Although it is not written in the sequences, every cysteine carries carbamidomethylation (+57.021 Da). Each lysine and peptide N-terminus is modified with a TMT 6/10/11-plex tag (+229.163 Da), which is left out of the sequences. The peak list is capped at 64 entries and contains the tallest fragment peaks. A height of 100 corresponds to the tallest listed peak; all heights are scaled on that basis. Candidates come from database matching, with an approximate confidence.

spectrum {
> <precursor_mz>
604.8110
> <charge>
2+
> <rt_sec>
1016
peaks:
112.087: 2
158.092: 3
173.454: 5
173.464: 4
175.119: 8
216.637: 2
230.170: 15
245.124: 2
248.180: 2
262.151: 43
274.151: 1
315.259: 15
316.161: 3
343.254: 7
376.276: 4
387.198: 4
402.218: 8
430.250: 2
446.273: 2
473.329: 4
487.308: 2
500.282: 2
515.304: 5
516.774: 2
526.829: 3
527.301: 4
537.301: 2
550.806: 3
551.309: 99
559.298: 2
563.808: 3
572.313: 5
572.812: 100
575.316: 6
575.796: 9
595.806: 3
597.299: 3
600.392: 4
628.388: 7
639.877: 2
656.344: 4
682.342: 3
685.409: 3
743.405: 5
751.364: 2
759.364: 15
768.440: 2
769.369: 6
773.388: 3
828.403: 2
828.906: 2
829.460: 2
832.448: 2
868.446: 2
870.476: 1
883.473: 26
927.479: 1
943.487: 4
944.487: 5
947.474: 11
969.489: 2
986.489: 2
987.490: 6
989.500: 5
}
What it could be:
1. GDLIGM(+15.99)DSR (prob. 99%)
Formula: C46[13C]4H86N13[15N]O18S
Monoisotopic mass: 1207.6070 Da
Precursor error: +0.4 ppm
Share of listed intensity explained: 48%
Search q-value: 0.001
From protein: EF-hand calcium-binding domain-containing protein 3 (EFCAB3, Q8N7B9)
Protein positions: 359-367
Taxon: Homo sapiens
Order taken from the database: G1-D2
Annotated peaks:
mz,ion
112.09,imm R-NH3
158.09,y1-NH3
175.12,y1
230.17,whole tag
245.12,y2-NH3
262.15,y2
402.22,b2
487.31,a3
515.30,b3
572.81,parent-CH4SO^2+
595.81,parent-H2O^2+
600.39,a4
628.39,b4
685.41,b5
743.41,y7-CH4SO
832.45,b6
883.47,b7-CH4SO
947.47,b7

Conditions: Sample organism: Homo sapiens. The sample: material: sperm from semen; clinical group: normal. The sample was digested using trypsin. Recorded with HCD fragmentation (instrument: Orbitrap Fusion).